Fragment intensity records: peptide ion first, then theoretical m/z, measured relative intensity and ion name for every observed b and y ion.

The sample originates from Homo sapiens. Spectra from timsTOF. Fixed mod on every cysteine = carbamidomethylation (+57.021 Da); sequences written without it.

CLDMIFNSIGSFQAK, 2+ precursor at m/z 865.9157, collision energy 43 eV
- 389.149; 100.0 (b3)
- 493.277; 32.4 (y4)
- 520.189; 54.1 (b4)
- 633.273; 64.8 (b5)
- 637.330; 39.2 (y6)
- 837.446; 55.4 (y8)
- 951.489; 43.2 (y9)
- 1098.558; 66.2 (y10)
- 1211.642; 14.9 (y11)

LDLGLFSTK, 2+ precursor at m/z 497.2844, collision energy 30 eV
- 335.193; 22.0 (y3)
- 482.261; 26.2 (y4)
- 595.345; 33.2 (y5)
- 652.366; 100.0 (y6)
- 746.408; 18.2 (b7)
- 765.451; 46.3 (y7)
- 880.477; 18.7 (y8)

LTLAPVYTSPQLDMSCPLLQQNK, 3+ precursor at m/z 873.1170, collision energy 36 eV
- 328.223; 28.9 (b3)
- 389.214; 84.4 (y3)
- 399.260; 53.9 (b4)
- 420.751; 95.3 (y7(2+))
- 500.766; 83.6 (y8(2+))
- 517.273; 100.0 (y4)
- 595.381; 74.2 (b6)
- 609.802; 66.4 (y10(2+))
- 630.357; 81.2 (y5)
- 743.441; 23.4 (y6)
- 758.445; 45.3 (b7)
- 836.413; 74.2 (y14(2+))
- 840.494; 57.8 (y7)
- 859.492; 44.5 (b8)
- 930.453; 48.4 (y16(2+))
- 946.524; 35.9 (b9)
- 1000.524; 38.3 (y8)
- 1087.556; 31.2 (y9)
- 1110.045; 49.2 (y19(2+))
- 1171.636; 37.5 (b11)
- 1218.597; 66.4 (y10)
- 1333.624; 16.4 (y11)

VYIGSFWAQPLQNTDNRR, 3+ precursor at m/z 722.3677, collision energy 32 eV
- 263.139; 43.8 (b2)
- 433.245; 24.0 (b4)
- 445.263; 37.0 (y3)
- 557.292; 17.1 (y9(2+))
- 560.290; 48.6 (y4)
- 621.321; 46.6 (y10(2+))
- 656.839; 51.4 (y11(2+))
- 667.345; 43.1 (b6)
- 749.879; 24.7 (y12(2+))
- 823.413; 50.7 (y13(2+))
- 866.929; 21.9 (y14(2+))
- 895.440; 72.6 (y15(2+))
- 903.439; 32.2 (y7)
- 951.982; 100.0 (y16(2+))
- 1033.514; 41.1 (y17(2+))
- 1113.576; 30.1 (y9)

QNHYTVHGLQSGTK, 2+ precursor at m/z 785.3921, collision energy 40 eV
- 243.109; 100.0 (b2)
- 248.160; 73.6 (y2)
- 392.214; 80.5 (y4)
- 520.273; 70.1 (y5)
- 543.231; 29.9 (b4)
- 633.357; 52.9 (y6)
- 690.378; 50.6 (y7)
- 743.347; 57.5 (b6)
- 827.437; 56.3 (y8)
- 1190.616; 48.3 (y11)

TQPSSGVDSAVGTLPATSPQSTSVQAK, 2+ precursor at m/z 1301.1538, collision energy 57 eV
- 218.150; 84.6 (y2)
- 230.114; 60.6 (b2)
- 346.208; 76.9 (y3)
- 445.277; 73.1 (y4)
- 532.309; 47.1 (y5)
- 633.357; 72.1 (y6)
- 657.320; 55.8 (b7)
- 720.389; 60.6 (y7)
- 772.347; 47.1 (b8)
- 848.447; 70.2 (y8)
- 859.379; 10.6 (b9)
- 930.416; 82.7 (b10)
- 945.500; 36.5 (y9)
- 1029.485; 27.9 (b11)
- 1032.532; 75.0 (y10)
- 1133.580; 56.7 (y11)
- 1187.554; 26.9 (b13)
- 1204.617; 51.9 (y12)
- 1300.638; 44.2 (b14)
- 1301.670; 100.0 (y13)
- 1468.728; 49.0 (b16)

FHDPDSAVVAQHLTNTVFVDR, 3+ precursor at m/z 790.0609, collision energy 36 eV
- 285.135; 76.9 (b2)
- 290.146; 39.6 (y2)
- 385.659; 29.2 (b7(2+))
- 389.214; 18.8 (y3)
- 400.162; 100.0 (b3)
- 435.193; 32.5 (b8(2+))
- 484.727; 43.6 (b9(2+))
- 497.214; 34.9 (b4)
- 520.246; 39.6 (b10(2+))
- 536.283; 37.3 (y4)
- 601.320; 28.5 (y10(2+))
- 612.241; 38.3 (b5)
- 635.351; 32.5 (y5)
- 652.805; 28.5 (b12(2+))
- 665.349; 30.9 (y11(2+))
- 699.273; 33.2 (b6)
- 700.868; 43.3 (y12(2+))
- 709.347; 39.3 (b13(2+))
- 736.399; 21.5 (y6)
- 750.402; 40.9 (y13(2+))
- 759.870; 24.5 (b14(2+))
- 770.310; 22.1 (b7)
- 799.936; 32.9 (y14(2+))
- 816.892; 22.1 (b15(2+))
- 835.455; 25.2 (y15(2+))
- 850.442; 29.5 (y7)
- 867.416; 26.9 (b16(2+))
- 869.379; 30.5 (b8)
- 878.971; 23.2 (y16(2+))
- 916.950; 21.8 (b17(2+))
- 951.489; 43.6 (y8)
- 968.447; 11.7 (b9)
- 985.010; 73.5 (y18(2+))
- 990.484; 20.5 (b18(2+))
- 1039.484; 21.5 (b10)
- 1042.524; 76.9 (y19(2+))
- 1064.573; 27.2 (y9)
- 1167.543; 15.4 (b11)
- 1201.632; 19.1 (y10)
- 1329.691; 21.5 (y11)
- 1400.728; 9.4 (y12)

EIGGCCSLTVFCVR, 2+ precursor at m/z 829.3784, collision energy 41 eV
- 274.187; 57.8 (y2)
- 300.155; 30.5 (b3)
- 434.218; 59.4 (y3)
- 581.286; 53.9 (y4)
- 680.355; 35.2 (y5)
- 781.403; 100.0 (y6)
- 877.354; 34.4 (b8)
- 894.487; 45.3 (y7)
- 981.519; 48.4 (y8)
- 1141.549; 42.2 (y9)
- 1415.623; 32.8 (y12)

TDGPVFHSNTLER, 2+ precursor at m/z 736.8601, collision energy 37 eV
- 304.162; 42.4 (y2)
- 371.156; 36.6 (b4)
- 417.246; 37.2 (y3)
- 470.225; 24.6 (b5)
- 518.293; 46.6 (y4)
- 617.293; 61.3 (b6)
- 632.336; 4.7 (y5)
- 719.368; 100.0 (y6)
- 754.352; 17.8 (b7)
- 841.384; 19.9 (b8)
- 856.427; 85.4 (y7)
- 1003.496; 31.9 (y8)
- 1056.474; 22.0 (b10)
- 1102.564; 18.8 (y9)
- 1169.559; 35.1 (b11)

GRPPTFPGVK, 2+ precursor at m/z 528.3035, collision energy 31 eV
- 246.181; 30.1 (y2)
- 400.255; 100.0 (y4)
- 509.283; 68.2 (b5)
- 648.372; 45.1 (y6)
- 656.352; 59.3 (b6)
- 745.424; 53.1 (y7)
- 810.426; 23.0 (b8)
- 842.477; 16.8 (y8)
- 909.494; 37.2 (b9)

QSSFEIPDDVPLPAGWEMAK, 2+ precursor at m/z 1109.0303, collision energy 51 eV
- 450.198; 73.3 (b4)
- 478.233; 75.5 (y4)
- 579.241; 84.4 (b5)
- 664.312; 70.0 (y5)
- 692.325; 75.5 (b6)
- 721.334; 100.0 (y6)
- 789.378; 53.3 (b7)
- 792.371; 48.9 (y7)
- 889.424; 82.2 (y8)
- 1002.508; 22.2 (y9)
- 1019.432; 23.3 (b9)
- 1099.560; 52.2 (y10)
- 1118.500; 62.2 (b10)
- 1215.553; 62.2 (b11)
- 1313.656; 48.9 (y12)
- 1525.736; 67.8 (y14)

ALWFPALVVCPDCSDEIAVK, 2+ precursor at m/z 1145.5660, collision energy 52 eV
- 317.218; 89.4 (y3)
- 371.208; 62.3 (b3)
- 430.302; 100.0 (y4)
- 518.276; 45.1 (b4)
- 799.450; 34.4 (b7)
- 898.519; 72.9 (b8)
- 997.587; 29.5 (b9)
- 1133.514; 10.7 (y10)
- 1293.545; 43.4 (y11)

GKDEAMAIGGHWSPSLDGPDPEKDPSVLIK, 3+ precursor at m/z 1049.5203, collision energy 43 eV
- 632.271; 100.0 (b6)
- 656.434; 25.5 (y6)
- 697.880; 33.3 (y13(2+))
- 703.308; 59.8 (b7)
- 771.461; 67.6 (y7)
- 816.392; 52.9 (b8)
- 855.451; 52.0 (y16(2+))
- 1011.455; 55.9 (b20(2+))
- 1028.599; 18.6 (y9)
- 1040.533; 69.6 (y19(2+))
- 1067.494; 23.5 (b11)
- 1125.651; 35.3 (y10)
- 1166.084; 20.6 (y22(2+))
- 1222.626; 46.1 (y23(2+))
- 1246.063; 40.2 (b24(2+))
- 1253.573; 29.4 (b12)

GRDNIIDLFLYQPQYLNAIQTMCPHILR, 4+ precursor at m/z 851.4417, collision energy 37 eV
- 522.777; 83.6 (b9(2+))
- 538.346; 49.0 (y4)
- 556.284; 45.2 (b5)
- 579.319; 100.0 (b10(2+))
- 635.399; 44.2 (y5)
- 660.851; 87.5 (b11(2+))
- 784.395; 35.6 (b7)
- 795.429; 49.0 (y6)
- 897.479; 43.3 (b8)
- 978.003; 48.1 (y16(2+))
- 1027.518; 62.5 (y8)
- 1042.032; 90.4 (y17(2+))
- 1044.547; 43.3 (b9)
- 1123.564; 44.2 (y18(2+))
- 1157.631; 31.7 (b10)
- 1268.660; 31.7 (y10)
- 1453.740; 54.8 (y12)